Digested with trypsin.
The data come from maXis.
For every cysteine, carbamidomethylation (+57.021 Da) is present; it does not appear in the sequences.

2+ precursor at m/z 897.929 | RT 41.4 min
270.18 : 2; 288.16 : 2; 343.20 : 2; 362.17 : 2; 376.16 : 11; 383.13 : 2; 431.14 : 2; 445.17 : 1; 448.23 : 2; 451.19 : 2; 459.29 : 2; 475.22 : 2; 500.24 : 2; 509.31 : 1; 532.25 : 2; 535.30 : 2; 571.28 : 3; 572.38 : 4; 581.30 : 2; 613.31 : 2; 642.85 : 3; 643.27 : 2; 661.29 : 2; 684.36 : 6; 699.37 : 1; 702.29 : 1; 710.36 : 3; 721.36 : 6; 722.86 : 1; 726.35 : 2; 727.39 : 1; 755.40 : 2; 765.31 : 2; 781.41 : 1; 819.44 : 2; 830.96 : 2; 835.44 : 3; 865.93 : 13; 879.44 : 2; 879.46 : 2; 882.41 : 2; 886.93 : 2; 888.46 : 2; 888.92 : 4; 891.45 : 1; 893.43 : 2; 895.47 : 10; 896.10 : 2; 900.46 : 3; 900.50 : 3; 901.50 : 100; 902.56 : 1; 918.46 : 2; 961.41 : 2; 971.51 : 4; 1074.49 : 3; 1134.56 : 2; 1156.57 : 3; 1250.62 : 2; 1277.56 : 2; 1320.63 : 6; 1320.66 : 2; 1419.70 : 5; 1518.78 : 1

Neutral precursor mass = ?
Take the m/z, subtract 1.00728, multiply what remains by 2, and you get 1793.843 Da.

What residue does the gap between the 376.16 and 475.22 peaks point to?
It works out to 99.06, which fits valine (V) (residue mass 99.07).

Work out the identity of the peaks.
865.93 (p-CH4SO²⁺); 376.16 (b3); 721.36 (y6); 1320.63 (y11); 1419.70 (y12); 888.92 (p-H2O²⁺); 971.51 (y8); 1074.49 (b9); 710.36 (y12²⁺); 1134.56 (y9); 961.41 (b8); 661.29 (b6); 643.27 (b6-H2O); 475.22 (b4); 532.25 (b5); 535.30 (y4); 1518.78 (y13)

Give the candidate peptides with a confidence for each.
M[Oxidation]EVVGEYHIGEFVNR (0.99)

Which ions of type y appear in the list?
y4, y6, y8, y9, y11, y12 and y13.